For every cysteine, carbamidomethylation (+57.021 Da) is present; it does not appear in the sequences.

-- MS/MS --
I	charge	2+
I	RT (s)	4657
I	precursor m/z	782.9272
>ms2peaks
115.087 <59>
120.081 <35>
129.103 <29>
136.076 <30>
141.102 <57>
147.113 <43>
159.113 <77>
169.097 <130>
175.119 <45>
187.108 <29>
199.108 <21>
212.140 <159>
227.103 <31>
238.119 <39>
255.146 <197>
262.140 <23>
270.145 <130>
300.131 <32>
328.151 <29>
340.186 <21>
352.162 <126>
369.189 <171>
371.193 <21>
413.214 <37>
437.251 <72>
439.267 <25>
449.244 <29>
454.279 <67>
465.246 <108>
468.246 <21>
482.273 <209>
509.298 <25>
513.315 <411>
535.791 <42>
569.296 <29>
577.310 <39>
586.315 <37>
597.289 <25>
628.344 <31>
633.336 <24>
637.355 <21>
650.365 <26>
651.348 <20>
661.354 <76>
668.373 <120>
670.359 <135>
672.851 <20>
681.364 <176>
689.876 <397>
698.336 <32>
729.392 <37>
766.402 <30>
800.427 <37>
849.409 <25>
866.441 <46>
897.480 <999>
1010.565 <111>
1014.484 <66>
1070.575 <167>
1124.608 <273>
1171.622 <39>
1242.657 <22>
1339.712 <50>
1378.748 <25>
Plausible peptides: {"SVPR(cit)NLPATDPLQR": 0.90, "SVPRN(deam)LPATDPLQR": 0.05}
Modified residues: citrullination on R4 | Chemical formula: C67H113N21O22 | Precursor error: +1.9 ppm | Intensity explained: 64% | Cleavages seen: 9 of 13 | Source protein: Extracellular matrix protein 1 (ECM1, Q16610)
Explained peaks (top candidate): 175.119 y1, 513.315 y4, 628.344 y5, 729.392 y6, 800.427 y7, 897.480 y8, 449.244 y8++, 1010.565 y9, 1124.608 y10, 1378.748 y12, 689.876 y12++, 187.108 b2, 668.373 b6, 681.364 y12-NH3++, 169.097 b2-H2O, 650.365 b6-H2O, 651.348 b6-NH3, 159.113 a2, 255.146 int(PR(cit)), 270.145 int(PAT), 369.189 int(PR(cit)N), 482.273 int(PR(cit)NL)

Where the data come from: Origin (species): Homo sapiens. Experimental condition: material: saliva; clinical group: healthy; fraction: 1. Proteins were digested with trypsin. Fragmentation = HCD.